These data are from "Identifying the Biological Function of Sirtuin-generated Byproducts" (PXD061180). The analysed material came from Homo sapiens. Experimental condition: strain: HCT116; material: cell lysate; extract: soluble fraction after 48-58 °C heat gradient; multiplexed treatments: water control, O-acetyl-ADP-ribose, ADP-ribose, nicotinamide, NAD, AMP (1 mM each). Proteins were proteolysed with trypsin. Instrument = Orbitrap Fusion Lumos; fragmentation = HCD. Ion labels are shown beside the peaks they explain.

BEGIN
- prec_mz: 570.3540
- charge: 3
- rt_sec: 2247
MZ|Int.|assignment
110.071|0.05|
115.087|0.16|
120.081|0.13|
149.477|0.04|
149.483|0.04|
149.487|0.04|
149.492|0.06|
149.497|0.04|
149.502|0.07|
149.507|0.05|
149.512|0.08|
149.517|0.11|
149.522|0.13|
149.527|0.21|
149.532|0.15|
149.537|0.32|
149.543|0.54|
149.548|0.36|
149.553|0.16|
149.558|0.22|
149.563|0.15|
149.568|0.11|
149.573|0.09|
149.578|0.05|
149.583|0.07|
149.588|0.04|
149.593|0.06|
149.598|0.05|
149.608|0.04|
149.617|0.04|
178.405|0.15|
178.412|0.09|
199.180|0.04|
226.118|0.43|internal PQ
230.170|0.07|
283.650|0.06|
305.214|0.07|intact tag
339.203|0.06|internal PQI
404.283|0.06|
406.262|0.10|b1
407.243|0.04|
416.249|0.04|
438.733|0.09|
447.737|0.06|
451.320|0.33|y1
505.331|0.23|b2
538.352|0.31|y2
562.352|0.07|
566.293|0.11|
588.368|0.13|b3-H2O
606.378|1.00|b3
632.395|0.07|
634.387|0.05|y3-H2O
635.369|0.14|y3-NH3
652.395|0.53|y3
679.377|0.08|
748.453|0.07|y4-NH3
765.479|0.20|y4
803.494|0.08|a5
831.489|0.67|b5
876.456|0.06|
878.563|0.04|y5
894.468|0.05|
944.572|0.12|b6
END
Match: (tmtpro)-TVTPQIINSK(tmtpro), confident
Modified residues: a TMTpro tag on the N-terminus and a TMTpro tag on K10 | Calculated monoisotopic mass: 1708.0380 Da | Bond coverage: 8 of 9 | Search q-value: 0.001 | Taxon: Homo sapiens | Neutral mass: 1708.040 Da | Stretches of unproven order: P4-Q5